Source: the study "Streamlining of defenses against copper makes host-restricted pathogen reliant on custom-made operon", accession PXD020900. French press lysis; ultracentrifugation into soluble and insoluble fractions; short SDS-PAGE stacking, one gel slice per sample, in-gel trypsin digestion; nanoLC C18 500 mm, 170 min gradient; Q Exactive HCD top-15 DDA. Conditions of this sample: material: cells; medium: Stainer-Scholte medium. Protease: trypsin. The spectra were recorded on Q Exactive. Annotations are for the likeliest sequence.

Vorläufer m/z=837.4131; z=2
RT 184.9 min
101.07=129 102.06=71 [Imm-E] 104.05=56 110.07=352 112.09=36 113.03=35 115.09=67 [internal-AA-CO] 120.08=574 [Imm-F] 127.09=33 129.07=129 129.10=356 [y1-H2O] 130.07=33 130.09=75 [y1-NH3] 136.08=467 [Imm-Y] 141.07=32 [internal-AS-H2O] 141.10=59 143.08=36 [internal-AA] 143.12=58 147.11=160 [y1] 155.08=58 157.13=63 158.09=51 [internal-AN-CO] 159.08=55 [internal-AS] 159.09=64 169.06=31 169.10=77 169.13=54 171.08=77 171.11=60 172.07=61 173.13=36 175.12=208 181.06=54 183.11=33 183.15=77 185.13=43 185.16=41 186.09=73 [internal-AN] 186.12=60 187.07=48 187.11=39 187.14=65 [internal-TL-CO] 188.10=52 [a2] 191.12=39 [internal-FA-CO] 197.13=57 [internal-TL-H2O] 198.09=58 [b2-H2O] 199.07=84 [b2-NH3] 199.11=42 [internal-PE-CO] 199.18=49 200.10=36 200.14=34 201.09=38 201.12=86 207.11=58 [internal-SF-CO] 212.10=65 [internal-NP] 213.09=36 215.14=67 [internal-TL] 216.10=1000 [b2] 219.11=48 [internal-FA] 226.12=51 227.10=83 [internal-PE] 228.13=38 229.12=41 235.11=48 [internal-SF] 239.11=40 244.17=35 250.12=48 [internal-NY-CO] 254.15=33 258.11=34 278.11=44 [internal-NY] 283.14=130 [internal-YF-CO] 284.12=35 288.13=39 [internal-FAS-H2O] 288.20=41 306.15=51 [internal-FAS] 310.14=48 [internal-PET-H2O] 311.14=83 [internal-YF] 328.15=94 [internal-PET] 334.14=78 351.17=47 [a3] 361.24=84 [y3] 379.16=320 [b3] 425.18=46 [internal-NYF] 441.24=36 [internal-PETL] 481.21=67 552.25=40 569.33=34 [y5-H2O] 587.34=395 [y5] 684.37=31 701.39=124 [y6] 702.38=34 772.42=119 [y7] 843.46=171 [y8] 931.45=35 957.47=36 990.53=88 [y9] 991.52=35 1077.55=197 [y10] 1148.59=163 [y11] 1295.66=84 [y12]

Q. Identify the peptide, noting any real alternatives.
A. TNYFASFAANPETLK (99%)